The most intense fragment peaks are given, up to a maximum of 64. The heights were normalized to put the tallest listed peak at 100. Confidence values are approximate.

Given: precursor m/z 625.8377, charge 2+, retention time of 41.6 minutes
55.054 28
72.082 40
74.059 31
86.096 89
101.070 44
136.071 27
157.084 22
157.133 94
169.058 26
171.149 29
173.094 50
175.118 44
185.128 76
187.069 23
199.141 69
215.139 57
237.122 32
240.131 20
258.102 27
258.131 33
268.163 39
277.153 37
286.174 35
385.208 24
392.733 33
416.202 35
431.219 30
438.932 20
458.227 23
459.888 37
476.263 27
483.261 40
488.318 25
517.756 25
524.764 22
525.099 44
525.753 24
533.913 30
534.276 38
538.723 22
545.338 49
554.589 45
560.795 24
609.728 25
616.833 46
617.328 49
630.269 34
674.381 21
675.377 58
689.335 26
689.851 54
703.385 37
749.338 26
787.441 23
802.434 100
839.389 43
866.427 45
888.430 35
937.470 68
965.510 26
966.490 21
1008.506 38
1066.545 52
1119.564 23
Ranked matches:
* IATYQEGVTIR	99%
Modified residues: none
Calculated mass: 1249.6667 Da
Mass error: -4.6 ppm
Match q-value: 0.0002
Measured neutral mass: 1249.661 Da
Order not fixed by the main ion series: I1-A2, V8-I10
Fragment annotation: 802.434 (y7); 157.133 (a2); 86.096 (imm(L/I)); 185.128 (b2); 1066.545 (y9); 545.338 (y5); 617.328 (precursor-NH3++); 616.833 (precursor-H2O++); 101.070 (imm(Q)); 175.118 (y1); 72.082 (imm(V)); 483.261 (y8++); 268.163 (b3-H2O); 286.174 (b3); 74.059 (imm(T)); 965.510 (y8); 488.318 (y4); 1119.564 (y10-H2O); 674.381 (y6)

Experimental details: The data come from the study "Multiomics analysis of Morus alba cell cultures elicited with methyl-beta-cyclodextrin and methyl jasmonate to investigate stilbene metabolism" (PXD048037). Sample from Morus alba. Experimental condition: material: suspension culture cells; extract: total protein, phenol extraction, tryptic digest. The proteins underwent trypsin digestion. The measurements used 6550 iFunnel Q-TOF LC/MS as the mass spectrometer and CID for fragmentation.